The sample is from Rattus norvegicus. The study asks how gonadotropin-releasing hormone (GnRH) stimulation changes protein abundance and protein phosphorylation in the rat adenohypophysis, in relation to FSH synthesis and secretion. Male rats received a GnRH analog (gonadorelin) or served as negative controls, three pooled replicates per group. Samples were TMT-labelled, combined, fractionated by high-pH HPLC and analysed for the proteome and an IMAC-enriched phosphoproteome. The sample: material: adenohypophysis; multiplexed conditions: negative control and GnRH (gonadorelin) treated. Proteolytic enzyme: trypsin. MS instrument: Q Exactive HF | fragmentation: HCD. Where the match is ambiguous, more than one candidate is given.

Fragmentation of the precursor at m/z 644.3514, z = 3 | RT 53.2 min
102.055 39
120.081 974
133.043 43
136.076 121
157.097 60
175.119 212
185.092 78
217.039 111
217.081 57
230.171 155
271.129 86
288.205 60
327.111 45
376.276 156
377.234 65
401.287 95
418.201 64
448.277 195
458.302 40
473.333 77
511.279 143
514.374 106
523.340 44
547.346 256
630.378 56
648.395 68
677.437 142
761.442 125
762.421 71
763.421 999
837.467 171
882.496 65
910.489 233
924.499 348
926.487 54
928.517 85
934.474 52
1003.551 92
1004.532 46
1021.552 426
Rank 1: (+229.16)-FAVTDFPSC(+57.02)YLLLR
Certainty: 0.99
Runners-up: -
Modified residues: a TMT 6/10/11-plex tag on the N-terminus and carbamidomethylation on C9
Chemical formula: C88[13C]4H140N19[15N]O23S
Theoretical neutral mass: 1930.0225 Da
Mass error: +5.1 ppm
Cleavages seen: 12 of 13
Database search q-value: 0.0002
From protein: Sulfhydryl oxidase 1 (Qsox1, Q6IUU3)
Residues: 232-245
Taxon: Rattus norvegicus
Measured neutral mass: 1930.032 Da
Ion assignments: 175.119: y1 +R | 288.205: y2 +L | 401.287: y3 +L | 514.374: y4 +L | 677.437: y5 +Y | 837.467: y6 +C(+57.02) | 924.499: y7 +S | 1021.552: y8 +P | 511.279: y8^2 | 448.277: b2 +(+229.16)-FA | 547.346: b3 +V | 648.395: b4 +T | 763.421: b5 +D | 910.489: b6 +F | 1004.532: y8-NH3 | 630.378: b4-H2O | 882.496: a6 | 157.097: int(PS-CO) | 185.092: int(PS) | 217.081: int(TD) | 120.081: imm F | 133.043: imm C(cam) | 136.076: imm Y | 230.171: intact tag